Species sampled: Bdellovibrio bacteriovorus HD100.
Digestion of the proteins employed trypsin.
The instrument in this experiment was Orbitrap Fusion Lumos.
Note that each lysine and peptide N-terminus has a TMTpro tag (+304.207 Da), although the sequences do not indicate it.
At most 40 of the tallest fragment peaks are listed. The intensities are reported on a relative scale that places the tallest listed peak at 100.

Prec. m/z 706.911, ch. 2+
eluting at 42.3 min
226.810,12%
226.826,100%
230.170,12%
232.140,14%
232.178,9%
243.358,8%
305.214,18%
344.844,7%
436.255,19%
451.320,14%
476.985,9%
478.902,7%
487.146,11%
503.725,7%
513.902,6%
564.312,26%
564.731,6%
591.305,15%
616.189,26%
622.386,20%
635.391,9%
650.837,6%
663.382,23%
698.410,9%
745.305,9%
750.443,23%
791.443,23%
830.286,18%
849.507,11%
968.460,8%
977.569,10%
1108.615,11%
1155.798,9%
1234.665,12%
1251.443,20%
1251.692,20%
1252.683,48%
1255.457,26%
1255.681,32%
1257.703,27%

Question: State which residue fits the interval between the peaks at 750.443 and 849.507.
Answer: Spacing 99.064 -> valine (V), residue mass 99.068.

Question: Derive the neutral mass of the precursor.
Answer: M = (m/z − 1.00728) × 2 = 1411.807 Da.

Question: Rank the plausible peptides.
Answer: MQVQGNK, probability 99%

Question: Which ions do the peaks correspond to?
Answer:
| m/z | ion |
|---|---|
| 305.214 | whole tag |
| 436.255 | b1 |
| 451.320 | y1 |
| 564.312 | b2 |
| 622.386 | y3 |
| 635.391 | a3 |
| 663.382 | b3 |
| 750.443 | y4 |
| 791.443 | b4 |
| 849.507 | y5 |
| 977.569 | y6 |

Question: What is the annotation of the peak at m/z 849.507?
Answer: m/z 849.507 corresponds to y5, i.e. the last 5 residues (VQGNK), charge 1+.

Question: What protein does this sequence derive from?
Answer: 3-phosphoshikimate 1-carboxyvinyltransferase (aroA, Q6MHP5), residues 184 to 190.

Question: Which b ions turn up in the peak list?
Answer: b1, b2, b3 and b4.